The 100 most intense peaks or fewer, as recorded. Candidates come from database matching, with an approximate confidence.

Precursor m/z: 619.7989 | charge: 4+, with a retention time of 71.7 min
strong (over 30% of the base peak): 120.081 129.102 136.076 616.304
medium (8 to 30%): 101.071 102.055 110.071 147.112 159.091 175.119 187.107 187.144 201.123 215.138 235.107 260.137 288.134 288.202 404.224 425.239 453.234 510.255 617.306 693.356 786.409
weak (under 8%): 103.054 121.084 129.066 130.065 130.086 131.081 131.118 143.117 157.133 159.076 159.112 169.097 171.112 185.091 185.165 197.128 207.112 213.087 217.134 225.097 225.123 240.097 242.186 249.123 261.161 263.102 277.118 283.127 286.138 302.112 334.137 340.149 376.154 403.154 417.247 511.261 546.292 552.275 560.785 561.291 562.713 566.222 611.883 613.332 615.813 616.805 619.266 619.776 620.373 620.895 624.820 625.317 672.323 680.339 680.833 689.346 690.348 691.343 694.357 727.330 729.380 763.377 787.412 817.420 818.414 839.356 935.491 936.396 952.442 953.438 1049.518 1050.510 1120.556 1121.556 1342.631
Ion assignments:
mz,ion
175.119,y1
288.202,y2
417.247,y3
546.292,y4
693.356,y5
935.491,y7
1049.518,y8
1120.556,y9
560.785,y9 2+
624.820,y10 2+
689.346,y11 2+
242.186,b2
690.348,b6
952.442,b8
552.275,y9-NH3 2+
615.813,y10-H2O 2+
616.304,y10-NH3 2+
680.339,y11-H2O 2+
672.323,b6-H2O
334.137,FEG internal
101.071,imm. Q
102.055,imm. E
120.081,imm. F
121.084,imm. F isotope
561.291,y9 2+ isotope
616.805,y10-NH3 2+ isotope
625.317,y10 2+ isotope
694.357,y5 isotope
953.438,b8 isotope
1121.556,y9 isotope
Candidate: IKFEGDFDFEQANNKFEELR
How sure: secure
Alternative assignments: none
Mods: none
Monoisotopic mass: 2475.1707 Da
Share of listed intensity explained: 39%
Source protein: Trailer hitch, isoform H (tral, M9PF20)
Organism: Drosophila melanogaster
Measured neutral mass: 2475.166 Da
Residues whose order the peaks leave open: I1-K2, F3-D6, F7-D8, N14-K15

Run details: Sample species: Drosophila melanogaster. Proteolytic enzyme: trypsin. Precursors were fragmented using HCD; instrument: Q Exactive.